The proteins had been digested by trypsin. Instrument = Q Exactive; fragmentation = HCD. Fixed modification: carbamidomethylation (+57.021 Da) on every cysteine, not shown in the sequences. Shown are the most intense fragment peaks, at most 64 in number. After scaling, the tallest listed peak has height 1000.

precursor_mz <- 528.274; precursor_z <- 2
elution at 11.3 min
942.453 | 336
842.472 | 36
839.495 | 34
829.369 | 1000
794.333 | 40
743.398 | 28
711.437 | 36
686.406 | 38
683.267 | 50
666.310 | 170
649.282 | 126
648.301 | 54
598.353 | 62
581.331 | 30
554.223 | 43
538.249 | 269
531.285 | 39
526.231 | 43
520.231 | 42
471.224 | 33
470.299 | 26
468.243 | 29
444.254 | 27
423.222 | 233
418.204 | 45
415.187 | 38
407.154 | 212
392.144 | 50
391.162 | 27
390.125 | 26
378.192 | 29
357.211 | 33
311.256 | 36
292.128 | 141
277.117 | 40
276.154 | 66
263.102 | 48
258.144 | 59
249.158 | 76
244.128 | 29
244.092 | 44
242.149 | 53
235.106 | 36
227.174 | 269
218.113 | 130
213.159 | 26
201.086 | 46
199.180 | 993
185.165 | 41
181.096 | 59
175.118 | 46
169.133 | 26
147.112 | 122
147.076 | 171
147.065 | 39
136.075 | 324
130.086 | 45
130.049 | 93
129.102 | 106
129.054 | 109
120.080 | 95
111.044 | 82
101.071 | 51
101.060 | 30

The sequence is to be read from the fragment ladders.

Precursor (2+) at m/z 528.274: neutral mass 1054.533 Da.

y series read C-terminus first; origin at water plus a proton (19.018):
y1 147.112: +128.094 = K
y2 276.154: +129.042 = E
y3 423.222: +147.068 = F
y4 538.249: +115.027 = D
y5 666.310: +128.061 = Q
y6 829.369: +163.059 = Y
y7 942.453: +113.084 = L/I
What remains between the final y ion and the whole peptide (MH+)? 113.09 = L/I

Sequence matched: ILYQDFEK (theoretical mass 1054.534 Da). Caveat: nothing in these steps tells L from I.

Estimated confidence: high, 99%
Peak labels:
829.369 y6
199.180 a2
942.453 y7
136.075 immonium Y
227.174 b2
538.249 y4
423.222 y3
407.154 internal YQD
666.310 y5
292.128 internal YQ
649.282 y5-NH3
147.112 y1
129.102 y1-H2O
120.080 immonium F
276.154 y2
258.144 y2-H2O
648.301 y5-H2O
101.071 immonium Q
392.144 internal DFE
263.102 internal DF
130.086 y1-NH3
244.092 internal QD
554.223 internal YQDF
277.117 internal FE
415.187 y6 2+
235.106 internal DF-CO
391.162 internal QDF